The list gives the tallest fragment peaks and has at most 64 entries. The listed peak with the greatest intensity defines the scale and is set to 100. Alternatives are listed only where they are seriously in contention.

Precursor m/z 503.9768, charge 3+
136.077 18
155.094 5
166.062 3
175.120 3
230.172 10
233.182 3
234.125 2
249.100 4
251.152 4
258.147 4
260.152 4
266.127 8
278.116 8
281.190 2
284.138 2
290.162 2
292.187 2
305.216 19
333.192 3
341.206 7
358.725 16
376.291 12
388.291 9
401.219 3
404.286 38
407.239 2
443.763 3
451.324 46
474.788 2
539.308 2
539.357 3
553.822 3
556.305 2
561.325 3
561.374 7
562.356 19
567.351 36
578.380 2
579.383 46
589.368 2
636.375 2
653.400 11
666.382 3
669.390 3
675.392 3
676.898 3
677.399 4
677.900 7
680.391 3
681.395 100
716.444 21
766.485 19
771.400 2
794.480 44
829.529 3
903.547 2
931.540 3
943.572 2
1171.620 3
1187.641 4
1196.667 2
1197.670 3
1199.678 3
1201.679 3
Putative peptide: (tmtpro)-VYNLHQK(tmtpro)
ID confidence: 99%
Modified residues: a TMTpro tag on the N-terminus and a TMTpro tag on K7 | Calculated mass: 1508.8960 Da | Precursor error: +8.3 ppm | Intensity explained: 79% | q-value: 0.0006 | From protein: Autophagy-related protein 9A (Atg9a, Q68FE2)
Peak identities: y(1) at 451.324; y(2) at 579.383; y(3) at 716.444; y(3)^2 at 358.725; y(4) at 829.529; y(5) at 943.572; y(6)^2 at 553.822; b(1) at 404.286; b(2) at 567.351; b(3) at 681.395; b(4) at 794.480; b(5) at 931.540; y(2)-H2O at 561.374; y(2)-NH3 at 562.356; a(1) at 376.291; a(2) at 539.357; a(3) at 653.400; a(4) at 766.485; a(5) at 903.547; LH internal at 251.152; HQ internal at 266.127; YN internal at 278.116; Imm-Y at 136.077; cleaved tag at 305.216

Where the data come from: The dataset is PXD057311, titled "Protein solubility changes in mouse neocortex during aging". The origin of the sample is Mus musculus. Sample conditions: run type: fraction series; material: neocortex; fraction: basic pH fraction 20. enzyme=trypsin. Recorded with HCD fragmentation (instrument: Orbitrap Exploris 480).